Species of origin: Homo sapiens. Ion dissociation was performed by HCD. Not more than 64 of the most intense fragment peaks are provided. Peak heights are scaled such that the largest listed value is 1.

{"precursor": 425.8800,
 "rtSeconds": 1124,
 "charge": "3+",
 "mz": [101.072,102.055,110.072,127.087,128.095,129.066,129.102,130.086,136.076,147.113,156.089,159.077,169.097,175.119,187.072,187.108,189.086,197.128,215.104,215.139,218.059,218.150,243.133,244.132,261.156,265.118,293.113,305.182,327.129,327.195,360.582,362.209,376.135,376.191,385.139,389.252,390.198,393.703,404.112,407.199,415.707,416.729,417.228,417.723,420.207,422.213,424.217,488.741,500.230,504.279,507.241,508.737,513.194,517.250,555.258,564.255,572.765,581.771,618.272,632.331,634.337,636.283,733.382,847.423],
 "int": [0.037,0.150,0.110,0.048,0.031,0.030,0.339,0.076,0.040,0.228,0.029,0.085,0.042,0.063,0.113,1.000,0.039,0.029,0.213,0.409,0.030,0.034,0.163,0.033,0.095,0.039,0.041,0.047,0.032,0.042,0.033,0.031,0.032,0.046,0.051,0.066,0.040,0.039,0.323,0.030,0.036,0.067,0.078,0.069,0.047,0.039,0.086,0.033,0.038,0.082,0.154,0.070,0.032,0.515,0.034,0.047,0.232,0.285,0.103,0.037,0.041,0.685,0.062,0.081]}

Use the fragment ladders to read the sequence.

Converting the precursor at m/z 425.8800 (3+) to neutral mass gives 1274.618 Da.

Start at 19.018 (water plus a proton) and follow the y series from the C-terminus:
y1 147.113: +128.095 = K
y2 261.156: +114.043 = N
y3 389.252: +128.096 = K
y4 504.279: +115.027 = D
y5 632.331: +128.052 = Q
y6 733.382: +101.051 = T
y7 847.423: +114.041 = N
What remains between the final y ion and the whole peptide (MH+)? 428.20 = a gap of unknown composition

The steps fix [428.20 Da]NTQDKNK, where a mass stands for residues that they leave open.

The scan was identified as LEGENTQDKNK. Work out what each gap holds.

The gap of 428.20 is LEGE, calculated 428.191.
Calculated mass 1274.610 Da; observed 1274.618 Da.

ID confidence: 99%
Fragment assignments: 101.072 (immonium Q), 102.055 (immonium E), 129.102 (y1-H2O), 130.086 (y1-NH3), 147.113 (y1), 215.139 (a2), 243.133 (b2), 244.132 (y2-NH3), 261.156 (y2), 389.252 (y3), 415.707 (y7-NH3²⁺), 420.207 (prec-NH3³⁺), 424.217 (y7²⁺), 488.741 (y8²⁺), 504.279 (y4), 508.737 (y9-NH3²⁺), 517.250 (y9²⁺), 572.765 (y10-H2O²⁺), 581.771 (y10²⁺), 632.331 (y5), 733.382 (y6), 847.423 (y7)